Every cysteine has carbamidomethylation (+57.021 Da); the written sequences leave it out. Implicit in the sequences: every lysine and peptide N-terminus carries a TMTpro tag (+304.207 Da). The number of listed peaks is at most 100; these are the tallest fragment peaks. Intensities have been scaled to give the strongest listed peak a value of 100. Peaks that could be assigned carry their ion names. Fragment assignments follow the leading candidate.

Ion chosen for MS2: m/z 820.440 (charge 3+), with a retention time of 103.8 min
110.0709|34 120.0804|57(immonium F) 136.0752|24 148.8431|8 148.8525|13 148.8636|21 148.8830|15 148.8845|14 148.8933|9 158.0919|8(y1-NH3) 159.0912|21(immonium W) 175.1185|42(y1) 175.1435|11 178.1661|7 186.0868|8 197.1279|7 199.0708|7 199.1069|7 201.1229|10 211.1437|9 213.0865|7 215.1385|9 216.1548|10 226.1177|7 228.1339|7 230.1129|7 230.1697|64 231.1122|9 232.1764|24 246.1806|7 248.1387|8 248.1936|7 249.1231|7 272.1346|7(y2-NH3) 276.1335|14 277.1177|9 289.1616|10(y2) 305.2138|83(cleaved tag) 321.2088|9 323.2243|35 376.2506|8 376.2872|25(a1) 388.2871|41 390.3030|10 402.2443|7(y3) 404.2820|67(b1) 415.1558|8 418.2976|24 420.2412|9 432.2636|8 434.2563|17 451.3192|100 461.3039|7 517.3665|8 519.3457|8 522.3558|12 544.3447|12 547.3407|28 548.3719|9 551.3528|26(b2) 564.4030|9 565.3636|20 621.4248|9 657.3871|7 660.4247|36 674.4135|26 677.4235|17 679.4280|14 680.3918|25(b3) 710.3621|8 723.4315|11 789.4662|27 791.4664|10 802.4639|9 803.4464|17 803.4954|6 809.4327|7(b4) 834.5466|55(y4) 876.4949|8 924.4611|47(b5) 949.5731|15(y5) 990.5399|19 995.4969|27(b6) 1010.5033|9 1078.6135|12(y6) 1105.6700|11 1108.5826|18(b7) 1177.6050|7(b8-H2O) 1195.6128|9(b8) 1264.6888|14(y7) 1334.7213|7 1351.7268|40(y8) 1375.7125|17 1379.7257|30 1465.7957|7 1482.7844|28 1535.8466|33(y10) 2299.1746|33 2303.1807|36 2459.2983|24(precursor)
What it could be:
#1 VFEEDALSWEDKLNR, 99%
Modifications: only the fixed ones
Cleavages seen: 14 of 14
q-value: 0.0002
Taxon: Mus musculus
Measured neutral mass: 2458.298 Da

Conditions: The sample was obtained from Mus musculus. The digesting enzyme was trypsin. MS instrument: Orbitrap Fusion Lumos.